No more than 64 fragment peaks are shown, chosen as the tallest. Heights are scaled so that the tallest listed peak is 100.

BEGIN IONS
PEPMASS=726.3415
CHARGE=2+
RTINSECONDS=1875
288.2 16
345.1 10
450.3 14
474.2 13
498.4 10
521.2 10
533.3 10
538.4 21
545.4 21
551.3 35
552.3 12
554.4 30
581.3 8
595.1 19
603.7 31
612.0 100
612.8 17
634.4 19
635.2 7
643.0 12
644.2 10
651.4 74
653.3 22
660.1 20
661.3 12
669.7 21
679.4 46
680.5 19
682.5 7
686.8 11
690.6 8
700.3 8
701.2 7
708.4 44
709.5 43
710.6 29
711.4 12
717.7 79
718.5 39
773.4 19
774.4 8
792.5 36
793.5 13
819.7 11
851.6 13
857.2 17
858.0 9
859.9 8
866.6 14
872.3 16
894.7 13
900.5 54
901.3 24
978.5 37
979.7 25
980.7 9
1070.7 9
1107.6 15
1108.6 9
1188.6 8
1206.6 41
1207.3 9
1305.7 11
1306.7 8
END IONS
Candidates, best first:
* NDDEWLKTTMAK (prob. 99%)
Molecular formula: C62H98N16O22S
Theoretical neutral mass: 1450.6762 Da
Precursor mass error: -5.4 ppm
Share of listed intensity explained: 43%
Backbone bonds with an ion: 8 of 11
Protein match: Succinate dehydrogenase flavoprotein subunit (sdhA, P08065)
Neutral mass: 1450.668 Da
Fragment assignments: {"y4": 450.3, "y5": 551.3, "y6": 679.4, "y7": 792.5, "y8": 978.5, "y9": 1107.6, "y9(2+)": 554.4, "y10(2+)": 612.0, "b3": 345.1, "b4": 474.2, "b5": 660.1, "b6": 773.4, "b11": 1305.7, "b11(2+)": 653.3, "y5-H2O": 533.3, "precursor-H2O(2+)": 717.7, "y5 M+1": 552.3, "y6 M+1": 680.5, "y7 M+1": 793.5, "y8 M+1": 979.7, "y9 M+1": 1108.6, "b11 M+1": 1306.7}

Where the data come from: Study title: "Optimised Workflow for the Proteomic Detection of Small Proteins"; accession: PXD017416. Organism: Bacillus subtilis subsp. subtilis str. 168. Experimental condition: strain: 168 trp+; material: cells (intracellular proteins); extract: Arg-C digest; method: LTQ Orbitrap Elite, CID. MS2 fragmentation method: CID. Fragment masses are of low resolution, good to about 0.5 m/z.